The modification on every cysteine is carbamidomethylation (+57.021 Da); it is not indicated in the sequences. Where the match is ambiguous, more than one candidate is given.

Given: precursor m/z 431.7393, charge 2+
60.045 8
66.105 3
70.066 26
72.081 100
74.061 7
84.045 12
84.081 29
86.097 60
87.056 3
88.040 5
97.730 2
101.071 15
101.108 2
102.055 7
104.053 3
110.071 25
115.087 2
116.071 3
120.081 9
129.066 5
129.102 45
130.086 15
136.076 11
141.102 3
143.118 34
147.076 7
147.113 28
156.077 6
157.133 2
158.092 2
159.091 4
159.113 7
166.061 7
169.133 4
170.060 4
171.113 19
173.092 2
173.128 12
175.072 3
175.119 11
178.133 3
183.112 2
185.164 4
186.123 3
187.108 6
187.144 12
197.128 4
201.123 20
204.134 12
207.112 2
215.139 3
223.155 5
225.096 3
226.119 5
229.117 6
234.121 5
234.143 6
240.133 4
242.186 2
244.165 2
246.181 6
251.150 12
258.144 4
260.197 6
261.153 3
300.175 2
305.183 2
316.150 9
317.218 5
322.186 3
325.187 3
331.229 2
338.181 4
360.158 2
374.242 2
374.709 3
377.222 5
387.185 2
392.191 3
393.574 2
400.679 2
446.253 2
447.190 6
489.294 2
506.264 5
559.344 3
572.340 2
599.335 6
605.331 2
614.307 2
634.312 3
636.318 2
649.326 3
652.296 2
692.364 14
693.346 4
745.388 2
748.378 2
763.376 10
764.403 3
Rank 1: VASVEMVK 99%
Mods: none | Chemical formula: C37H67N9O12S | Monoisotopic mass: 861.4630 Da | Intensity explained: 44% | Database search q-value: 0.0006 | Taxon: Mus musculus | Measured neutral mass: 861.464 Da
Peak assignments: imm. S at 60.045 | imm. V at 72.081 | imm. E-H2O at 84.045 | imm. K-NH3 at 84.081 | imm. K at 101.108 | imm. E at 102.055 | imm. M at 104.053 | y1-H2O at 129.102 | y1-NH3 at 130.086 | a2 at 143.118 | y1 at 147.113 | b2 at 171.113 | b3-H2O at 240.133 | y2 at 246.181 | b3 at 258.144 | internal SVE at 316.150 | internal VEM at 360.158 | y3 at 377.222 | internal ASVE at 387.185 | internal SVEM at 447.190 | y4 at 506.264 | y5 at 605.331 | y6 at 692.364 | y7-H2O at 745.388

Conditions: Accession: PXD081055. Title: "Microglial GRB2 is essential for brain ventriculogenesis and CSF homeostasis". The biological material was derived from Mus musculus. Conditions of this sample: material: whole brain; genotype: wild type (Grb2 fl/fl control). For digestion, trypsin was used. The fragmentation method was HCD, and the measurements were made on Q Exactive Plus.